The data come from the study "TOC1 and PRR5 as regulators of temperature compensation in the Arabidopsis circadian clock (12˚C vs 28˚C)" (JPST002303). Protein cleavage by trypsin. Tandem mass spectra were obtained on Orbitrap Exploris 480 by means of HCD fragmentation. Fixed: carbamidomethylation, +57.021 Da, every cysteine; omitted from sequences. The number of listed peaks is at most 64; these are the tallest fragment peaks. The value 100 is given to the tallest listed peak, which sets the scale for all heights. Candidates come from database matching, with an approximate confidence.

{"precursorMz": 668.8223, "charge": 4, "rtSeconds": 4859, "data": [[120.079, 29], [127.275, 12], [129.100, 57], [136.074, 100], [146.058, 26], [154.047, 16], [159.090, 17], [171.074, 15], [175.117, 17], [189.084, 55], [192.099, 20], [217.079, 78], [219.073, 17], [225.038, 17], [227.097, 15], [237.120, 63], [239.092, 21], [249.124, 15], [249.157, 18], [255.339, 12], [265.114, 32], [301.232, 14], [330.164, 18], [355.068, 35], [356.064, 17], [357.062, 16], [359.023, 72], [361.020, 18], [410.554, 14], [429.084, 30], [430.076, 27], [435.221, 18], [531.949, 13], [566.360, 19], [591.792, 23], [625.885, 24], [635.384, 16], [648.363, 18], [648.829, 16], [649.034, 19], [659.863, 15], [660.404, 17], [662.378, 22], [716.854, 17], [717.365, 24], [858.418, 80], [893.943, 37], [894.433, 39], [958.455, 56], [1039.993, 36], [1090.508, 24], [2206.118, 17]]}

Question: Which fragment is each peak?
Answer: 175.117 -> y1 | 591.792 -> y9++ | 716.854 -> y11++ | 858.418 -> y13++ | 893.943 -> y14++ | 958.455 -> y15++ | 1039.993 -> y16++ | 1090.508 -> y17++ | 217.079 -> b2 | 330.164 -> b3 | 189.084 -> a2 | 136.074 -> Y immonium | 159.090 -> W immonium

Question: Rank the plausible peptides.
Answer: SEIYTYEAPWHIYAMNWSVRR
Confidence: secure

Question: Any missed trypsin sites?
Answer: 1, after R20.

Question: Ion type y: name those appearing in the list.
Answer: y1, y9, y11, y13, y14, y15, y16 and y17.

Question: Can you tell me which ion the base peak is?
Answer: m/z 136.074 is Y immonium: the immonium ion of tyrosine.